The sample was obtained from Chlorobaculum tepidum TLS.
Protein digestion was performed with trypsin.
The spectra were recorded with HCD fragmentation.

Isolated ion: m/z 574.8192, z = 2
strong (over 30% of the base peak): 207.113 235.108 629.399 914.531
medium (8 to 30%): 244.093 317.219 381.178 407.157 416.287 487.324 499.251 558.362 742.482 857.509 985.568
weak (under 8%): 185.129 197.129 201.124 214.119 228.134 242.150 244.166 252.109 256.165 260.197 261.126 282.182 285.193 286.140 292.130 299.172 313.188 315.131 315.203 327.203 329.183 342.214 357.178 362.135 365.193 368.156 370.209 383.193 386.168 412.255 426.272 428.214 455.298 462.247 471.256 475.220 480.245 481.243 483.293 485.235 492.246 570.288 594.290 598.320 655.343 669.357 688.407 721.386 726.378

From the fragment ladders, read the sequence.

The precursor appears at m/z 574.8192 with charge 2+; its neutral mass is 1147.624 Da.

For the y series, read from the C-terminus and start from water plus a proton (19.018):
y2 260.197: +241.179 = a mass that would fit K + L/I
y3 317.219: +57.022 = G
y4 416.287: +99.068 = V
y5 487.324: +71.037 = A
y6 558.362: +71.038 = A
y7 629.399: +71.037 = A
y8 742.482: +113.083 = L/I
y9 857.509: +115.027 = D
y10 914.531: +57.022 = G
y11 985.568: +71.037 = A
Gap from the last y ion to MH+: 163.06 = Y

b ions read from the N-terminal end; the starting point is a proton (1.007):
b2 235.108: +234.101 = a mass that would fit A + Y, or F + S, or H + P
b3 292.130: +57.022 = G
b4 407.157: +115.027 = D

That gives YAGDLAAAVG<gap 241.179>; these steps do not settle the rest. Any L could be I.

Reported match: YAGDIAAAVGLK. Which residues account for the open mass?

241.179 Da is LK, whose residues add up to 241.179.
Peptide mass: 1147.624 Da (calculated).

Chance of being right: 99%
Peak annotations: {"internal IA": 185.129, "a2": 207.113, "internal AAA": 214.119, "internal AVG": 228.134, "b2": 235.108, "internal AAV": 242.150, "internal AGD": 244.093, "internal IAA": 256.165, "y2": 260.197, "internal GDI": 286.140, "b3": 292.130, "internal AAVG": 299.172, "internal AAAV": 313.188, "y7^2": 315.203, "y3": 317.219, "internal IAAA": 327.203, "internal AGDI": 357.178, "b4": 407.157, "y4": 416.287, "y5": 487.324, "y6": 558.362, "y7": 629.399, "y8": 742.482, "y9": 857.509, "y10": 914.531, "y11": 985.568}